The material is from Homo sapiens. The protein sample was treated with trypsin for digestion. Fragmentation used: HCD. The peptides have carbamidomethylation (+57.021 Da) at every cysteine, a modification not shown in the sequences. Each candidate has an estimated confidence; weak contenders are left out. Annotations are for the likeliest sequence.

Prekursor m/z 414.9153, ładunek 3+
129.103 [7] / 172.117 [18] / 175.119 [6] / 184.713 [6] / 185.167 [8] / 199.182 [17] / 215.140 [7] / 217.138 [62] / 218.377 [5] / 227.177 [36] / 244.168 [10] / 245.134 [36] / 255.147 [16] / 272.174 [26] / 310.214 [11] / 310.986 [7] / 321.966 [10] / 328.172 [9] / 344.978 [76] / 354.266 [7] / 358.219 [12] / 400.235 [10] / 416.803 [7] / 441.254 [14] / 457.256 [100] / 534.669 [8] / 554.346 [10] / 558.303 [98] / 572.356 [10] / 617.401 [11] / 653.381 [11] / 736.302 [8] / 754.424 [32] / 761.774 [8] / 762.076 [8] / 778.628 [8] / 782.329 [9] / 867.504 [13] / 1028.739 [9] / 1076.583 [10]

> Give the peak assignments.
- 175.119: y1
- 199.182: int. IL-28
- 215.140: int. LT
- 217.138: a2
- 227.177: int. IL
- 245.134: b2
- 255.147: y2-17
- 272.174: y2
- 358.219: b3
- 400.235: y3
- 457.256: y4
- 554.346: b5-18
- 558.303: y5
- 572.356: b5
- 653.381: y6-18
- 754.424: y7-18
- 867.504: y8-18

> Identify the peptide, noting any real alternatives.
MILLTLTGQPR
Probability: 99%
Competing matches: none in contention

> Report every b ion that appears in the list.
b2, b3 and b5.

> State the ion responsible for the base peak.
m/z 457.256: y4, the last 4 residues (GQPR), charge 1+.